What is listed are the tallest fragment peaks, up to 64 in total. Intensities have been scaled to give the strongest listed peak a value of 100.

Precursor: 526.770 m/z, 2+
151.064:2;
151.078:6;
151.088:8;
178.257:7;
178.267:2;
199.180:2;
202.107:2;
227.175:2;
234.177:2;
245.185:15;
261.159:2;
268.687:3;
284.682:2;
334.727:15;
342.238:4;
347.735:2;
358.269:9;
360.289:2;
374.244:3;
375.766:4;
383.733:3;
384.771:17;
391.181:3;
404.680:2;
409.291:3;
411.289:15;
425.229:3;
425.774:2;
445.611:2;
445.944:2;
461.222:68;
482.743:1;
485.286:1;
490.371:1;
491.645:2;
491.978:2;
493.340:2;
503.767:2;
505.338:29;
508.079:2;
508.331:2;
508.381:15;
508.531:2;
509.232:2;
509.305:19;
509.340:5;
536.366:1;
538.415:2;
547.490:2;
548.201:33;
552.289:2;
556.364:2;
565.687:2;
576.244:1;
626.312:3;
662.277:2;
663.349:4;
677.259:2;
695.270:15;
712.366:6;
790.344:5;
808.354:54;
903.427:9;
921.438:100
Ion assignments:
| m/z | ion |
|---|---|
| 245.185 | y_2 |
| 358.269 | y_3 |
| 505.338 | y_4 |
| 548.201 | b_5 |
| 695.270 | b_6 |
| 808.354 | b_7 |
| 921.438 | b_8 |
| 227.175 | y_2-H2O |
| 677.259 | b_6-H2O |
| 790.344 | b_7-H2O |
| 903.427 | b_8-H2O |
| 261.159 | int(FL) |
| 374.244 | int(FLL) |
Match: SPM[Oxidation]DTFLLI
Estimated confidence: 98%
Molecular formula: C48H77N9O15S | Calculated monoisotopic mass: 1051.5260 Da | Explained intensity: 51% | Bonds covered: 4 of 8 | Species: Homo sapiens | Residues whose order the peaks leave open: S1-T5

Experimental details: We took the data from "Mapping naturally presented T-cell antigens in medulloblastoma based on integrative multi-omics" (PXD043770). This sample is of Homo sapiens origin. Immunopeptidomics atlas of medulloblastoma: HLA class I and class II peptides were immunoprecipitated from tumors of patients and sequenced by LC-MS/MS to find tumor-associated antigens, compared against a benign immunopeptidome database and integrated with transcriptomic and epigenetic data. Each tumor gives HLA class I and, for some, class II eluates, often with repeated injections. The peptides were analyzed without enzymatic digestion. The instrument was Orbitrap Fusion Lumos, and the fragmentation method was CID.